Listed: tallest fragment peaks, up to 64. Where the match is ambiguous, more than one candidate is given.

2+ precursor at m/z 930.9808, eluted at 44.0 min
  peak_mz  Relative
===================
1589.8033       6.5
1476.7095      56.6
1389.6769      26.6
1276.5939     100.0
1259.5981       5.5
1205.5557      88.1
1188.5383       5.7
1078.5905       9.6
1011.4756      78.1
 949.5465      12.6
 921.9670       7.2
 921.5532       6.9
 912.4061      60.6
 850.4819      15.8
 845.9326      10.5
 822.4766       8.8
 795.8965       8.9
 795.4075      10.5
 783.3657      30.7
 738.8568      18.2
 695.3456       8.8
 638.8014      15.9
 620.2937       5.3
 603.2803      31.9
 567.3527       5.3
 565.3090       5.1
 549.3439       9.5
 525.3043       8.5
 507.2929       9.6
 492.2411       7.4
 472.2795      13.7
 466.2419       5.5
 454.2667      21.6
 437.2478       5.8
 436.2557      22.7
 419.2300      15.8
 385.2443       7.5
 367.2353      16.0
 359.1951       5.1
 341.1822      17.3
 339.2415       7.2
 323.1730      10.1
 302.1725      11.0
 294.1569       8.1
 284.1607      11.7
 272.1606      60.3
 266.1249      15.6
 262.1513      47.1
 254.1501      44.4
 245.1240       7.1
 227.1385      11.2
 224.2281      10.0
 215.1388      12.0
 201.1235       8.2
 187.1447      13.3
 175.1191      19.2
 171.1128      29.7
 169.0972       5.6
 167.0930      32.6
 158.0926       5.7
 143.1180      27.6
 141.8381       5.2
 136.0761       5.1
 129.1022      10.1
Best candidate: GITISIAH(cam)VEYQTESR
Assignment confidence: 90%
Close rivals: none
Mods: carbamidomethylation on H8
Mass error: +5.0 ppm
Source protein: Elongation factor Tu (tuf, A0ABY6ICY7)
Protein positions: 62-77
Species: Streptomyces peucetius
Order taken from the database: G1-I2, T13-E14
Marked peaks: 175.1191 (y1) | 262.1513 (y2) | 492.2411 (y4) | 620.2937 (y5) | 783.3657 (y6) | 912.4061 (y7) | 1011.4756 (y8) | 1205.5557 (y9) | 603.2803 (y9^2) | 1276.5939 (y10) | 638.8014 (y10^2) | 1389.6769 (y11) | 695.3456 (y11^2) | 1476.7095 (y12) | 738.8568 (y12^2) | 1589.8033 (y13) | 795.4075 (y13^2) | 845.9326 (y14^2) | 171.1128 (b2) | 272.1606 (b3) | 385.2443 (b4) | 472.2795 (b5) | 850.4819 (b8) | 949.5465 (b9) | 1078.5905 (b10) | 158.0926 (y1-NH3) | 245.1240 (y2-NH3) | 1188.5383 (y9-NH3) | 254.1501 (b3-H2O) | 367.2353 (b4-H2O) | 454.2667 (b5-H2O) | 567.3527 (b6-H2O) | 143.1180 (a2) | 921.5532 (a9) | 921.9670 (precursor-H2O^2) | 187.1447 (internal IT-CO) | 201.1235 (internal IS) | 215.1388 (internal IT) | 266.1249 (internal AH(cam)) | 284.1607 (internal TIS-H2O) | 294.1569 (internal H(cam)V) | 302.1725 (internal TIS) | 466.2419 (internal SIAH(cam)) | 136.0761 (Imm-Y)

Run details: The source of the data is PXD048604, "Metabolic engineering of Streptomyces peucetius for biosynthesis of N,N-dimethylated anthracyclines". Taxon: Streptomyces peucetius subsp. caesius. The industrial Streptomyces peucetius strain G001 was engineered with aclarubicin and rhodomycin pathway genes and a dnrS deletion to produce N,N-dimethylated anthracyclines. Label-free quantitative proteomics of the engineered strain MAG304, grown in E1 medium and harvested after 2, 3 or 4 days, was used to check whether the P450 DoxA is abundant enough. Peptides were produced with trypsin as the protease. The fragmentation method was HCD, and the measurements were made on Q Exactive HF.